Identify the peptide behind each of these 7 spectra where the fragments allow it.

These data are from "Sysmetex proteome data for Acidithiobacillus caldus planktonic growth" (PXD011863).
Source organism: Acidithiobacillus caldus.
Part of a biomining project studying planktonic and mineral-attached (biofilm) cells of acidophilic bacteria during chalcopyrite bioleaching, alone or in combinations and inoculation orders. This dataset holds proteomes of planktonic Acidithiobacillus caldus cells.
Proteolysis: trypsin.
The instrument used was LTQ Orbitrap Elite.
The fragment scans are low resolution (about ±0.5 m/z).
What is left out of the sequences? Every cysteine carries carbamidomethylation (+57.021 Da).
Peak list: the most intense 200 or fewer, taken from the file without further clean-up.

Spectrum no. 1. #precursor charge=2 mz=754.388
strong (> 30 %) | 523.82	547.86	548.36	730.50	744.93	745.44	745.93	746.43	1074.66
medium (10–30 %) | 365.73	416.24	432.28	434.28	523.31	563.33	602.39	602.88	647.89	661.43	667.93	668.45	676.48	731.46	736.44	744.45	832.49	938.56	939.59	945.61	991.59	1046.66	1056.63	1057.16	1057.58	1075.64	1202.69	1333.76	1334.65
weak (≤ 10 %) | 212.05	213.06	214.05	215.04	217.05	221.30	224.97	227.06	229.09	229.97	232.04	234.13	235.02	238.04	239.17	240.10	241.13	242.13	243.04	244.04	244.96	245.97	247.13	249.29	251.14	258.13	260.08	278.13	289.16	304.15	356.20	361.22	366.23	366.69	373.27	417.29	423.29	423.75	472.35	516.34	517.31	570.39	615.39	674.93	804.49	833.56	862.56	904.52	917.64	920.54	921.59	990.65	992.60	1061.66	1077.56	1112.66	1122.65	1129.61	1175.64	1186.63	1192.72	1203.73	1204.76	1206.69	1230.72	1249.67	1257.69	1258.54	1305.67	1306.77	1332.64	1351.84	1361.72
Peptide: AAVGDRYVLEQMR
Certainty: 0.98
Labelled peaks:
434.28	y_3
563.33	y_4
676.48	y_5
938.56	y_7
547.86	y_8(2+)
242.13	b_3
570.39	b_6
832.49	b_8
945.61	b_9
1074.66	b_10
1202.69	b_11
1333.76	b_12
289.16	y_2-NH3
416.24	y_3-H2O
920.54	y_7-H2O
921.59	y_7-NH3
1077.56	y_8-NH3
1192.72	y_9-NH3
1249.67	y_10-NH3
1056.63	b_10-H2O
804.49	a_8
917.64	a_9
1046.66	a_10
745.44	parent-H2O(2+)
833.56	b_8 M+1
939.59	y_7 M+1
1075.64	b_10 M+1
1203.73	b_11 M+1
1334.65	b_12 M+1

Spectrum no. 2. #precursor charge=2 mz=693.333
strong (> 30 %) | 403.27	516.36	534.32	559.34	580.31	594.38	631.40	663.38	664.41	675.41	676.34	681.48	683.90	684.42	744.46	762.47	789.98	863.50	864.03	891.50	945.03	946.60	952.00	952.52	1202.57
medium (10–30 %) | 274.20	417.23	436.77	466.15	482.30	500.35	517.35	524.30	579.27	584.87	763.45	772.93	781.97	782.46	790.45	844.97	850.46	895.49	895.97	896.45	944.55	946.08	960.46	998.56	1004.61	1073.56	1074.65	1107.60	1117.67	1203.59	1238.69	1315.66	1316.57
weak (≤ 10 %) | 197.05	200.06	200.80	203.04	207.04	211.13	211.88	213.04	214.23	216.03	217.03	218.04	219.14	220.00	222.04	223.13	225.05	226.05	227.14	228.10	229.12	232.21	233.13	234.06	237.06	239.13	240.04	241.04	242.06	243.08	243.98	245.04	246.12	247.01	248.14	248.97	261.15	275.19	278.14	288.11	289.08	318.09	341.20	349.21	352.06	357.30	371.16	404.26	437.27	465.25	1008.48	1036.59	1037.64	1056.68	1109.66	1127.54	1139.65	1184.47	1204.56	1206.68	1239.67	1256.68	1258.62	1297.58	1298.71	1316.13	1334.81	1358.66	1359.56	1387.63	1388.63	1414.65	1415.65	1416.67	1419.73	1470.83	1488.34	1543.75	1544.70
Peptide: no peptide assigned

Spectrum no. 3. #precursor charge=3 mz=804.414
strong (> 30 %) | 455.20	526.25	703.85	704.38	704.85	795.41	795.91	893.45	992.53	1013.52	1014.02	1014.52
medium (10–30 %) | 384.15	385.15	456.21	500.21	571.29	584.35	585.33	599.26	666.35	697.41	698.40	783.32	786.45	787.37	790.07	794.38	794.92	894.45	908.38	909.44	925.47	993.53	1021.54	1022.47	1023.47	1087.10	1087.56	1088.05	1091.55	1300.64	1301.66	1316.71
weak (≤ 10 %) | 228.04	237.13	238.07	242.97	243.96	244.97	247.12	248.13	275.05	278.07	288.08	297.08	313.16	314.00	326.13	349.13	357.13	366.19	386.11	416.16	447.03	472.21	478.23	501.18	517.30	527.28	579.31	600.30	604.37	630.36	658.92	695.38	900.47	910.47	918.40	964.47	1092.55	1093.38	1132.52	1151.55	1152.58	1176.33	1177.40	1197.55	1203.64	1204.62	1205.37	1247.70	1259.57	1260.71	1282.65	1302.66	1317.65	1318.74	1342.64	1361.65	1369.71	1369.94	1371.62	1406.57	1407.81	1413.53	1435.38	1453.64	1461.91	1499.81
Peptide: no confident match

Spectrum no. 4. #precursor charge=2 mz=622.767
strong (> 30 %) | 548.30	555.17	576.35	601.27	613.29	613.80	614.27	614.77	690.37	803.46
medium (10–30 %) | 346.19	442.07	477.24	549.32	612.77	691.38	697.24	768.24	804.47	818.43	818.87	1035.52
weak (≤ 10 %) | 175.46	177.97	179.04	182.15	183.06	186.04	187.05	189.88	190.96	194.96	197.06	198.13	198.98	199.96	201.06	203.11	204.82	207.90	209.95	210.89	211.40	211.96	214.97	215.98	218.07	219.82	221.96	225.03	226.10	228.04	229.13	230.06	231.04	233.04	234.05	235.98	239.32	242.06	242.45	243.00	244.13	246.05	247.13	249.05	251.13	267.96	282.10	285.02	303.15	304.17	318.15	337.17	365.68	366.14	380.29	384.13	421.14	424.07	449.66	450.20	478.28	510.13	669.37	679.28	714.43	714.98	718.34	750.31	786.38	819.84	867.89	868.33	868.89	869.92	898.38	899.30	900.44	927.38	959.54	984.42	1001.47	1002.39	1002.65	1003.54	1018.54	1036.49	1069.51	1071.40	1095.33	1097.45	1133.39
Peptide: no reliable match

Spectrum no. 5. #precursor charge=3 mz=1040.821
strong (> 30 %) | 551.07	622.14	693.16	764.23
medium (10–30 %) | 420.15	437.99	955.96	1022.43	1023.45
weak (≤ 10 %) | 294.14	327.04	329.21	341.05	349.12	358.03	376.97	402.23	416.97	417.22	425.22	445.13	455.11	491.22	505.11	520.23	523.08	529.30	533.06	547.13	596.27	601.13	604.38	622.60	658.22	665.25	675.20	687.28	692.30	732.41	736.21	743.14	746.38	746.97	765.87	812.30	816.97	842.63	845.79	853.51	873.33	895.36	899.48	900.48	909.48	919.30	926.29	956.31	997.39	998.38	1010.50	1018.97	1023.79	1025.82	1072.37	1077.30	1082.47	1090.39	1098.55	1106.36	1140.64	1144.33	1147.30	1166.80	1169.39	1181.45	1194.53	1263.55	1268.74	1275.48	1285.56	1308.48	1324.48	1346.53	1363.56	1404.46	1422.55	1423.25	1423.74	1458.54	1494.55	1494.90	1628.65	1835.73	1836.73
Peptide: no peptide assigned

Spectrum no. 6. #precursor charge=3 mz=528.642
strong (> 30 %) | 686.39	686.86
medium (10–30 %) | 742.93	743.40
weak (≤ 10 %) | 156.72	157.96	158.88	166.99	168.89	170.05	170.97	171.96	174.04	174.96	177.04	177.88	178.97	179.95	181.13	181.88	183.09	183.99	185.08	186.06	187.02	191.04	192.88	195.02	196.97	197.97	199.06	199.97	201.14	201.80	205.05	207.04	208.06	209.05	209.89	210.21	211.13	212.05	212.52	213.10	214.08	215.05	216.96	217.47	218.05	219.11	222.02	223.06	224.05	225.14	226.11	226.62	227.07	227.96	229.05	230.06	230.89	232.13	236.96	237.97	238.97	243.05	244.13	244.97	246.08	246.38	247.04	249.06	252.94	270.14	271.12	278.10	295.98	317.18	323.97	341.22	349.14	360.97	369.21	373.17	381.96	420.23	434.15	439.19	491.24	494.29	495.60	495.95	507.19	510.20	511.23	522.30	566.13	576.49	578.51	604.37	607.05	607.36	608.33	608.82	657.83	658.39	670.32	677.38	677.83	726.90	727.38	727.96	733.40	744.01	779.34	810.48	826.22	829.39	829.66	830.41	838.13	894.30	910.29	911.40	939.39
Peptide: VLGVDLAESALAAARK
Certainty: 0.90
Labelled peaks:
608.33	y_12(2+)
657.83	y_13(2+)
439.19	y_13(3+)
686.39	y_14(2+)
742.93	y_15(2+)
495.95	y_15(3+)
213.10	b_2

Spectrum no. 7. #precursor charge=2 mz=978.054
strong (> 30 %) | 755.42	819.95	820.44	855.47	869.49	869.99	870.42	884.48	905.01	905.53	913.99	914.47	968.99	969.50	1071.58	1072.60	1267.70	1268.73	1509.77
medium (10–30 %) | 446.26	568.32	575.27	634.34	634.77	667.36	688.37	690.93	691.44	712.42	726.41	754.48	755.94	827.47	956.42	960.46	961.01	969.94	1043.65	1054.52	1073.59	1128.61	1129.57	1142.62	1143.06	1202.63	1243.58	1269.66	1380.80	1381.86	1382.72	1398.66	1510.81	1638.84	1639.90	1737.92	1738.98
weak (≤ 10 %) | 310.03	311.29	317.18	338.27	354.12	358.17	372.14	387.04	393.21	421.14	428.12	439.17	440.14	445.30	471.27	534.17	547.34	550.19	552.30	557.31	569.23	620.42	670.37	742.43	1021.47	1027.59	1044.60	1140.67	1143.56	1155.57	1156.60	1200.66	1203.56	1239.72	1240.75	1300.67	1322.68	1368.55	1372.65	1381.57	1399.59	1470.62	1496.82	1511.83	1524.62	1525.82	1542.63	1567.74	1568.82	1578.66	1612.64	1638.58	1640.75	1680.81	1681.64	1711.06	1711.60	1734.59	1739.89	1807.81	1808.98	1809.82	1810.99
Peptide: no confident match